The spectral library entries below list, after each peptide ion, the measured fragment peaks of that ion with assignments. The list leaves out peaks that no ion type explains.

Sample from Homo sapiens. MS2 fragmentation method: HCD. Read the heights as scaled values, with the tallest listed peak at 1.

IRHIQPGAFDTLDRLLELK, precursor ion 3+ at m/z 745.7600
110.071 [0.157] "imm. H"
120.081 [0.201] "imm. F"
129.102 [0.540] "y1-18"
130.086 [0.313] "y1-17"
147.112 [0.519] "y1"
226.119 [0.068] "int QP"
242.186 [0.071] "y2-18"
253.165 [0.105] "b2-17"
260.196 [0.551] "y2"
270.192 [0.074] "b2"
324.699 [0.201] "b5^2+"
371.229 [0.069] "y3-18"
386.256 [0.123] "y6^2+"
401.737 [0.135] "b7^2+"
437.255 [0.148] "b8^2+"
520.336 [0.082] "b4"
550.835 [0.180] "y9^2+"
648.392 [0.394] "b5"
740.083 [0.083] "precursor-17^3+"
794.441 [0.101] "y14^2+"
867.464 [0.100] "b15^2+"
873.504 [0.099] "b8"
924.009 [0.156] "b16^2+"
974.541 [0.213] "y17-18^2+"
988.536 [1.000] "b17^2+"
1045.081 [0.181] "b18^2+"
1100.656 [0.074] "y9"
1135.597 [0.196] "b10"
1215.688 [0.080] "y10"
1464.760 [0.069] "b13"
Conf.: 0.99

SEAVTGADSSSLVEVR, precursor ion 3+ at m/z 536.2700
159.078 [0.137] "int TG"
173.130 [0.110] "int VT-28"
175.121 [0.208] "y1"
189.089 [0.376] "a2"
201.125 [0.120] "int VT"
217.084 [0.611] "b2"
230.116 [0.087] "int TGA"
274.190 [0.397] "y2"
288.122 [0.502] "b3"
345.143 [0.187] "int TGAD"
359.196 [0.109] "a4"
387.191 [0.147] "b4"
403.234 [0.446] "y3"
502.304 [1.000] "y4"
615.388 [0.439] "y5"
702.422 [0.539] "y6"
789.454 [0.314] "y7"
876.486 [0.169] "y8"
991.521 [0.133] "y9"
Conf.: 0.99